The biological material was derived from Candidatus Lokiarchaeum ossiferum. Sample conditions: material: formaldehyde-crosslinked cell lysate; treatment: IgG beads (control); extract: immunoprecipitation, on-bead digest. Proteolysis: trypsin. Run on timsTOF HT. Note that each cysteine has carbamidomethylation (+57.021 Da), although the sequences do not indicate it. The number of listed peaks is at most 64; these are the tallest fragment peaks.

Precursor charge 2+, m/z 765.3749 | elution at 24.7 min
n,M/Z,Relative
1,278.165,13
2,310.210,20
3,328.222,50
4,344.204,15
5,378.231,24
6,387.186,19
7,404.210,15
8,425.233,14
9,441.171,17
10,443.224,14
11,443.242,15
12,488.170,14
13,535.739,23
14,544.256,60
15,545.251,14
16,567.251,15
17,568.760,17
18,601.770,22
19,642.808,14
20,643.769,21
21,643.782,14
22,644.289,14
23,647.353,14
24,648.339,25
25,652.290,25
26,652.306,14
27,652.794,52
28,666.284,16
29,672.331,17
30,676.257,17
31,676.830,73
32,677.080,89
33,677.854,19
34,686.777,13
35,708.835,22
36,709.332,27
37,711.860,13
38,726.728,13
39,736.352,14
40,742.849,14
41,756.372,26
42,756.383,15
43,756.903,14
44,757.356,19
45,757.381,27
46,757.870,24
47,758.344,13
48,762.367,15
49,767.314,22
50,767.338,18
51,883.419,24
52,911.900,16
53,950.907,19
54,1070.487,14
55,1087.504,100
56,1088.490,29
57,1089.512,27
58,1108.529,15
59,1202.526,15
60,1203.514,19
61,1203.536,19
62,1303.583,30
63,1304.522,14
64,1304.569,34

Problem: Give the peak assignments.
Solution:
y3 +QEK: 404.210
y7: 762.367
y10 +PNN: 1087.504
y10 2+: 544.256
y11 +D: 1202.526
y11 2+: 601.770
y12 +T: 1303.583
y12 2+: 652.290
y13 2+ +L: 708.835
b3 +ILT: 328.222
b4 +D: 443.242
b8: 883.419
y3-NH3: 387.186
y10-NH3: 1070.487
y10-NH3 2+: 535.739
y12-NH3 2+: 643.782
b3-H2O: 310.210
b4-H2O: 425.233
b11-H2O: 1108.529
prec-H2O 2+: 756.372
internal-DPNN: 441.171
y12-NH3 2+ 13C: 644.289
y13 2+ 13C: 709.332
y11 13C: 1203.536

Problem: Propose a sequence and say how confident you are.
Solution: {"ILTDPNNDGSVQEK": 0.99}

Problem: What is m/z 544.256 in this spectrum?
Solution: At m/z 544.256 the ion is y10 2+, which denotes the last 10 residues (PNNDGSVQEK), charge 2+.

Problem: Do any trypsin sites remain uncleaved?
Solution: Count: 0.

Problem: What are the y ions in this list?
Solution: y3, y7, y10, y11, y12 and y13.